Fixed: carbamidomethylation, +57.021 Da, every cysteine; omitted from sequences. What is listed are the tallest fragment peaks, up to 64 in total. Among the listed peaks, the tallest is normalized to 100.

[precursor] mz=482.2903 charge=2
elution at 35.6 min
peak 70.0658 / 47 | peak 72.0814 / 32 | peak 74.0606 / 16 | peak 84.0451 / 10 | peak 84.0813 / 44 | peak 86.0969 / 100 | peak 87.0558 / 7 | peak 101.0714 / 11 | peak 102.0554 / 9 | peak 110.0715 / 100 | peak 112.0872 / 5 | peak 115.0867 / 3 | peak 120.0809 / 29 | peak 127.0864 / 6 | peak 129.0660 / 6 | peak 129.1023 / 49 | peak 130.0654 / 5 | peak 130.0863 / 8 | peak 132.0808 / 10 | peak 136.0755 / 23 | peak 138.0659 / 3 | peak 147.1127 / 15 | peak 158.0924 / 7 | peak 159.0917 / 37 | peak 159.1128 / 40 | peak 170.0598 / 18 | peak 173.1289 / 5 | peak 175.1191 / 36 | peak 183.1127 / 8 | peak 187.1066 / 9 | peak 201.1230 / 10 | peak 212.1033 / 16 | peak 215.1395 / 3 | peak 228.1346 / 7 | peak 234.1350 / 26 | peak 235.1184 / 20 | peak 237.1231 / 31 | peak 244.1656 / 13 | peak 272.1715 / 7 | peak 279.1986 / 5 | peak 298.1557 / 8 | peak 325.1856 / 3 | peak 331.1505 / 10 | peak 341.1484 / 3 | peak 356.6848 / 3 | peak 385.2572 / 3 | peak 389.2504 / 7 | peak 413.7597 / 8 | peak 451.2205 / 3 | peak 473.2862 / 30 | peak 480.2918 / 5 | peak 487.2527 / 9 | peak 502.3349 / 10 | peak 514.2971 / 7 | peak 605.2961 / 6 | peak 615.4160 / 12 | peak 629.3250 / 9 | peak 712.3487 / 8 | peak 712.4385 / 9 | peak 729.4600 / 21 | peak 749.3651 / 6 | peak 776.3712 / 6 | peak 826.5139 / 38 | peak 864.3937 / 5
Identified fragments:
y1+ +R	175.12
y3+ +TL	389.25
y4+ +I	502.33
y5+ +I	615.42
y6+ +N	729.46
y7+ +P	826.51
y7++	413.76
b2+ +HP	235.12
y1-NH3+	158.09
y6-NH3+	712.44
b3-H2O+	331.15
p-H2O++	473.29
internal PN	212.10
internal IT	215.14
internal NI	228.13
internal PNI	325.19
immonium P	70.07
immonium T	74.06
immonium L/I	86.10
immonium N	87.06
immonium H	110.07
immonium R-NH3	112.09
Candidate peptides:
1. HPNIITLR - almost certain
Formula: C43H74N14O11; Monoisotopic mass: 962.5661 Da; Share of listed intensity explained: 48%; Bond coverage: 6 of 7; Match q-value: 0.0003; Protein match: Ribosomal protein S6 kinase (DPMN_046043, A0A9D4I1X2); Position in protein: 467-474; Organism: Dreissena polymorpha; Order not fixed by the main ion series: T6-L7

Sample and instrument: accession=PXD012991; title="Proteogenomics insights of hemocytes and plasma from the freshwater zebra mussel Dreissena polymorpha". Source species: Dreissena polymorpha. Protein digestion was performed with trypsin. The spectra were recorded on Q Exactive.